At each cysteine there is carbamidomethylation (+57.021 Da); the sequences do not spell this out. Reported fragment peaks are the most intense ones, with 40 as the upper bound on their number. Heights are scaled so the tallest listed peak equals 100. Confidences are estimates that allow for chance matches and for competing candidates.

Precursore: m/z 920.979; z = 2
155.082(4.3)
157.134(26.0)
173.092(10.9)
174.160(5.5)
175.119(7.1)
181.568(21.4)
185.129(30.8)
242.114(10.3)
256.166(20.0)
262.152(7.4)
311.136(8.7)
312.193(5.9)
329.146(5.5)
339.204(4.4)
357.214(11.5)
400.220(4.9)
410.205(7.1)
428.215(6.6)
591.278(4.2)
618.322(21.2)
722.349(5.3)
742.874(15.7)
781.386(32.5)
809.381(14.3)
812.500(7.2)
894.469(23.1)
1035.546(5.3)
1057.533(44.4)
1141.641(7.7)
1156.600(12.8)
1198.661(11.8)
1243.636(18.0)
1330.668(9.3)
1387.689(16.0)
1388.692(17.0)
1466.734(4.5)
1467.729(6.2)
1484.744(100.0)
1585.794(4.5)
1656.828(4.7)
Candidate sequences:
  ALATPGSSVYLYGK(+42.01)ESR (99%)
Explained intensity: 82%
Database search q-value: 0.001
Protein: Phosphoribosylaminoimidazole carboxylase (ADE2, P21264)
Residues: 338-354
Observed mass: 1839.943 Da
Identified fragments: {"175.119": "y(1)", "262.152": "y(2)", "618.322": "y(5)", "781.386": "y(6)", "894.469": "y(7)", "1057.533": "y(8)", "1156.600": "y(9)", "1243.636": "y(10)", "1330.668": "y(11)", "1387.689": "y(12)", "1484.744": "y(13)", "742.874": "y(13)(2+)", "1585.794": "y(14)", "1656.828": "y(15)", "185.129": "b(2)", "256.166": "b(3)", "357.214": "b(4)", "1466.734": "y(13)-18", "339.204": "b(4)-18", "157.134": "a(2)", "155.082": "PG internal", "173.092": "AT internal", "242.114": "PGS internal", "329.146": "PGSS internal", "428.215": "PGSSV internal", "591.278": "PGSSVY internal", "1388.692": "y(12) iso1", "1467.729": "y(13)-18 iso1"}

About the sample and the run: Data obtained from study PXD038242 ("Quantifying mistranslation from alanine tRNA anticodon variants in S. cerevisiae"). The sample was obtained from Saccharomyces cerevisiae. Recorded for this sample: material: cells; medium: medium lacking leucine and uracil. Cleavage enzyme: trypsin. Spectra from Orbitrap Eclipse, fragmentation method HCD.